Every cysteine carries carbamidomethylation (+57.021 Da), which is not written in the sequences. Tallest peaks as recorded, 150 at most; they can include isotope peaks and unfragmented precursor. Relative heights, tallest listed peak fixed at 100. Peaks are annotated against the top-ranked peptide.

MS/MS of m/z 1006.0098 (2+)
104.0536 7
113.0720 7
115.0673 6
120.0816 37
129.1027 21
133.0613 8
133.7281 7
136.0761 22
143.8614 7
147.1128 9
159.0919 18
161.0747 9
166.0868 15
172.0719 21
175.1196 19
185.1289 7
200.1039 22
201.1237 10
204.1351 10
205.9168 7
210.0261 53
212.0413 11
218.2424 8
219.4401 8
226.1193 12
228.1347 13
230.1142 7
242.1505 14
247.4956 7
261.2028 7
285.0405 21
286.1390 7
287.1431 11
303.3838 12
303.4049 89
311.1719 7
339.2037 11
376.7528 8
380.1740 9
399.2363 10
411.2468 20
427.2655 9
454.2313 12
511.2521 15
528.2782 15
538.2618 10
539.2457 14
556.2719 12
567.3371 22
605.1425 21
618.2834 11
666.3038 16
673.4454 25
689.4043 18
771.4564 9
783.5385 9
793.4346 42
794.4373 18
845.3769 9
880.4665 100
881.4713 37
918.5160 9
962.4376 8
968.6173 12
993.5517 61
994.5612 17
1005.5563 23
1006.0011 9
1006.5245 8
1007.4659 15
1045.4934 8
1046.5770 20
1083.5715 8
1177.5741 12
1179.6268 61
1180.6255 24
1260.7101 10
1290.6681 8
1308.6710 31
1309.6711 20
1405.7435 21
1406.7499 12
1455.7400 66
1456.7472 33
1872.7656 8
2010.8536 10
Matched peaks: imm F (120.0816), imm W (159.0919), b2 (172.0719), y1 (175.1196), IS internal (201.1237), NI internal (228.1347), IDG internal (286.1390), y3 (411.2468), a6 (528.2782), b6-H2O (538.2618), b6-NH3 (539.2457), b6 (556.2719), y5 (567.3371), y7 (793.4346), y7 isotope (794.4373), y8 (880.4665), y8 isotope (881.4713), y9 (993.5517), y9 isotope (994.5612), parent 2+ (1006.0011), y10 (1179.6268), y10 isotope (1180.6255), y11-H2O (1290.6681), y11 (1308.6710), y11 isotope (1309.6711), y12 (1455.7400), y12 isotope (1456.7472)
Sequences that fit: {"GNIDGVFEWISPEGVHVR": 0.99}
PTMs: none
Calculated mass: 2009.9959 Da
Precursor mass error: +4.5 ppm
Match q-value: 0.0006
Protein match: Larval cuticle protein 3 (Lcp3, P07188)
Location: 54-71
Neutral mass: 2010.005 Da
Peptide ends: one end was not made by the enzyme

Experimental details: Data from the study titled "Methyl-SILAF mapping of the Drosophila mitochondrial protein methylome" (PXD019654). The analysed material came from Drosophila melanogaster. The peptides result from digestion with trypsin. MS2 fragmentation method: HCD.